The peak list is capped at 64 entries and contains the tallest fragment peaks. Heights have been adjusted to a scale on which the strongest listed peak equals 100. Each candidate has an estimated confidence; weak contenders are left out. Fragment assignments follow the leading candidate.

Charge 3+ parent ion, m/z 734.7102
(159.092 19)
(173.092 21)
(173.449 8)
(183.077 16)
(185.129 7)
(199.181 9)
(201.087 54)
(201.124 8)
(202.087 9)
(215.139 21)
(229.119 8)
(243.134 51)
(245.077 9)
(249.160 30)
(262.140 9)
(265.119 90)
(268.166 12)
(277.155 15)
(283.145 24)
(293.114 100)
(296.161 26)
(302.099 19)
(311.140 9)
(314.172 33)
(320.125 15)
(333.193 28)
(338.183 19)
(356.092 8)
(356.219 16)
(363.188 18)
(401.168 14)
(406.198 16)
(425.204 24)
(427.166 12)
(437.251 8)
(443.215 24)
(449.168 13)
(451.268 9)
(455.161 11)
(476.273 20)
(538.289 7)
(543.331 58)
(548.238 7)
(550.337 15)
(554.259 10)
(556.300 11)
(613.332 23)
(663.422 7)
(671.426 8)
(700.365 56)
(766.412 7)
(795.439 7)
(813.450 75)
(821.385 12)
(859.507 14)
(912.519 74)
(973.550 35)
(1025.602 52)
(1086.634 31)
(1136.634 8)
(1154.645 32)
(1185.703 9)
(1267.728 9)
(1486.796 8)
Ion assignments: 333.193 y2 +WK | 543.331 y4 +PI | 671.426 y5 +K | 859.507 y7 +ST | 973.550 y8 +N | 1086.634 y9 +I | 1185.703 y10 +V | 1486.796 y13 +GDE | 293.114 b2 +YE | 406.198 b3 +I | 265.119 a2 | 302.099 int GDE | 320.125 int FGD | 401.168 int GDEV | 449.168 int FGDE | 159.092 immonium W
Interpretation: YEIYFGDEVINSTKPIWK - 99%
Elemental formula: C105H152N22O30
Calculated monoisotopic mass: 2201.1045 Da
Error: +2.0 ppm
Bond coverage: 10 of 17
Taxon: Fusobacterium nucleatum
Precursor neutral mass: 2201.109 Da
Order taken from the database: Y1-E2, Y4-F5, G6-E8, S12-T13, P15-I16, W17-K18

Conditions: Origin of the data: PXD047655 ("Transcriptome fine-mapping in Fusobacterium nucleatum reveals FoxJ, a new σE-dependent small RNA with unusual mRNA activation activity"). Sample origin: Fusobacterium nucleatum subsp. nucleatum ATCC 23726. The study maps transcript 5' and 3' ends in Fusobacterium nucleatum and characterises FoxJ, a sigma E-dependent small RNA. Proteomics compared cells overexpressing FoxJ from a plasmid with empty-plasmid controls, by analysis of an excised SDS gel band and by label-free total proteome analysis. Recorded for this sample: strain: ATCC 23726; material: cells; genome: NZ_CP028109.1. Digest: trypsin. The instrument was Orbitrap Fusion, and the fragmentation method was HCD.